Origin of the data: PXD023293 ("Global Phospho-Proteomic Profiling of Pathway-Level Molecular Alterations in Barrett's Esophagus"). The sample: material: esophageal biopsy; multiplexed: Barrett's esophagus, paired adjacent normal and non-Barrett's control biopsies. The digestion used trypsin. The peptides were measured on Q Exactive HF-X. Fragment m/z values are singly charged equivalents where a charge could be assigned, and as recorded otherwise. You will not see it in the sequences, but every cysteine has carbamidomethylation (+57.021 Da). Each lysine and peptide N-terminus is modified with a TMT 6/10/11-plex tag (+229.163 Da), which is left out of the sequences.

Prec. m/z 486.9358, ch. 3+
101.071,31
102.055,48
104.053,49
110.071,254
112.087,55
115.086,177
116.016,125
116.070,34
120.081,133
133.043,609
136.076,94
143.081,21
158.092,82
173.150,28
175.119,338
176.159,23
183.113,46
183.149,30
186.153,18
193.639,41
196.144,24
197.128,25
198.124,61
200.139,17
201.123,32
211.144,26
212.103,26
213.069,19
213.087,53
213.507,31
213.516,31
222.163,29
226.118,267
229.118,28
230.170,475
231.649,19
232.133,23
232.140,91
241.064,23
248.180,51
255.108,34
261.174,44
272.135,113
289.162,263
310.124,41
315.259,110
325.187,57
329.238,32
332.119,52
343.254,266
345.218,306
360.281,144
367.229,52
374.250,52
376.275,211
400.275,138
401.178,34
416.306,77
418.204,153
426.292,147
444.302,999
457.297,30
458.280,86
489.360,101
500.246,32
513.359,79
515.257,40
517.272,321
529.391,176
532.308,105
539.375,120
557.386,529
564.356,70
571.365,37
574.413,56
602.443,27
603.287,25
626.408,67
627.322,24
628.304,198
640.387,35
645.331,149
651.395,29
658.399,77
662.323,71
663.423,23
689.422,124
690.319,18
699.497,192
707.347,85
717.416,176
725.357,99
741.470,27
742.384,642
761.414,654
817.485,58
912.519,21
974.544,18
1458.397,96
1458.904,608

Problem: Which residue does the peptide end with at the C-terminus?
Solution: Arginine, symbol R.

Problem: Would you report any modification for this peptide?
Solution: No, there is none to report.

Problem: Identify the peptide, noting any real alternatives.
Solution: LTICPQVENR - very high, 99%

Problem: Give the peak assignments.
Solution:
m/z 101.07: immonium Q
m/z 102.06: immonium E
m/z 112.09: immonium R-NH3
m/z 133.04: immonium C(cam)
m/z 158.09: y1-NH3
m/z 175.12: y1
m/z 198.12: int. PQ-CO
m/z 201.12: int. VE-CO
m/z 226.12: int. PQ
m/z 229.12: int. VE
m/z 230.17: intact tag
m/z 272.14: y2-NH3
m/z 289.16: y2
m/z 315.26: a1
m/z 325.19: int. PQV
m/z 343.25: b1
m/z 401.18: y3-NH3
m/z 416.31: a2
m/z 418.20: y3
m/z 426.29: b2-H2O
m/z 444.30: b2
m/z 500.25: y4-NH3
m/z 517.27: y4
m/z 529.39: a3
m/z 539.38: b3-H2O
m/z 557.39: b3
m/z 627.32: y5-H2O
m/z 628.30: y5-NH3
m/z 645.33: y5
m/z 689.42: a4
m/z 717.42: b4
m/z 725.36: y6-NH3
m/z 742.38: y6

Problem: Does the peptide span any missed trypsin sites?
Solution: None present.

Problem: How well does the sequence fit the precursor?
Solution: The calculated m/z comes out at 486.9361, for an error of -0.5 ppm.